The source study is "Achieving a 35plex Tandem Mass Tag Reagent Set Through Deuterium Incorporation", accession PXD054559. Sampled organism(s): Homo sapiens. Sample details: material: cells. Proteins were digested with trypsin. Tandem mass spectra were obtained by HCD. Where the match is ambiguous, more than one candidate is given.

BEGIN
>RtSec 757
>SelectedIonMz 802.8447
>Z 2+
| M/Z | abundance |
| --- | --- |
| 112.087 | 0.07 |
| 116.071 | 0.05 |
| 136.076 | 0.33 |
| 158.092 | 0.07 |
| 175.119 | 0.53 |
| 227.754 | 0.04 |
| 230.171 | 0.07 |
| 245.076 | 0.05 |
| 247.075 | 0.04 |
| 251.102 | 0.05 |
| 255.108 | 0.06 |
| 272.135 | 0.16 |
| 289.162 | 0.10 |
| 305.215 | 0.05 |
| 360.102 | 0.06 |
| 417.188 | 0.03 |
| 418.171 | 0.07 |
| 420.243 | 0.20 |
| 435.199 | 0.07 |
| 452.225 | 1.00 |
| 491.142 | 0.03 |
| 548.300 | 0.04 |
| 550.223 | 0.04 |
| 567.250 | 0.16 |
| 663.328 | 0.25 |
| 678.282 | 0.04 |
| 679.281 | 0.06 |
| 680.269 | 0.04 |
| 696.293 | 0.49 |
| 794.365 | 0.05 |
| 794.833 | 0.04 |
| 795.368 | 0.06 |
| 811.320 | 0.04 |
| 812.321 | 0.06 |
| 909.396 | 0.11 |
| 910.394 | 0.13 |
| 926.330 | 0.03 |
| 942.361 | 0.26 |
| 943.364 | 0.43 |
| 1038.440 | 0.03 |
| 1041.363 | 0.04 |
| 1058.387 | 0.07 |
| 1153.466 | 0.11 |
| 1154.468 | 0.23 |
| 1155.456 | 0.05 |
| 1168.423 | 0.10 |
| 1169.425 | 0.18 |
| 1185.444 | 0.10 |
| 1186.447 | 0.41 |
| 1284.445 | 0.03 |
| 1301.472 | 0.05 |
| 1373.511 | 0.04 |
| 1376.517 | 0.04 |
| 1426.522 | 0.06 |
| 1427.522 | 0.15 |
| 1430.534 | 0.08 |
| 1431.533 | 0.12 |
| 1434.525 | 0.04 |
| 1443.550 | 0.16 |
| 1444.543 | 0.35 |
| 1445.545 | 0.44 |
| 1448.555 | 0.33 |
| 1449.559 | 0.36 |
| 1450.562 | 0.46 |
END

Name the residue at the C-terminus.
Arginine (R).

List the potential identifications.
[+304.2071]-DQDMDEDYNR
Est. probability: 99%

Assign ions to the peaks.
112.087 imm. R-NH3, 136.076 imm. Y, 158.092 y1-NH3, 175.119 y1, 245.076 DE internal, 247.075 DM internal, 272.135 y2-NH3, 289.162 y2, 305.215 intact tag, 360.102 DED internal, 420.243 b1, 435.199 y3-NH3, 452.225 y3, 491.142 DMDE internal, 548.300 b2, 550.223 y4-NH3, 567.250 y4, 663.328 b3, 678.282 y5-H2O, 696.293 y5, 794.365 b4, 811.320 y6, 909.396 b5, 910.394 b5 M+1, 942.361 y7, 1038.440 b6, 1153.466 b7, 1168.423 y9-NH3, 1185.444 y9

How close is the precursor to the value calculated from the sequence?
With a calculated m/z of 802.8445, the error comes to +0.2 ppm.

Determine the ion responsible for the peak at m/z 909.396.
Identity of m/z 909.396: b5 - the first 5 residues (DQDMD), charge 1+.